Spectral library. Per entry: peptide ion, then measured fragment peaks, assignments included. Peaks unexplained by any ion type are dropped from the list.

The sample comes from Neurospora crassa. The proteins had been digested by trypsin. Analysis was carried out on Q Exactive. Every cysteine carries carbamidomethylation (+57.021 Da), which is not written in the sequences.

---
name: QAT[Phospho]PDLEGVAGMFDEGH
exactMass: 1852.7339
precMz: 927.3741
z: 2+
peaks:
  101.0720: 8  # a1
  104.0530: 9  # imm(M)
  110.0720: 60  # imm(H)
  120.0810: 19  # imm(F)
  156.0770: 100  # y1
  172.1080: 14  # a2
  182.0930: 8  # b2-H2O
  183.0770: 29  # b2-NH3
  195.0890: 11  # y2-H2O
  200.1030: 21  # b2
  213.0980: 58  # y2
  227.0670: 6  # int DE-H2O
  243.1330: 7  # int LE
  245.0760: 18  # int DE
  283.1410: 31  # b3-H3PO4
  300.1580: 6  # int LEG
  324.1300: 29  # y3-H2O
  326.1710: 16  # int PDL
  342.1410: 35  # y3
  363.1090: 17  # b3-H2O
  364.0910: 18  # b3-NH3
  381.1170: 37  # b3
  455.2110: 13  # int PDLE
  457.1670: 33  # y4
  575.1920: 6  # b5-H2O
  576.1710: 31  # b5-NH3
  604.2360: 33  # y5
  737.3450: 6  # b7-H3PO4
  792.2990: 30  # y7
  863.3360: 38  # y8
  1019.4280: 23  # y10
  1130.4670: 7  # y11-H2O
  1148.4709: 8  # y11
  1261.5460: 8  # y12
Posterior probability: 99%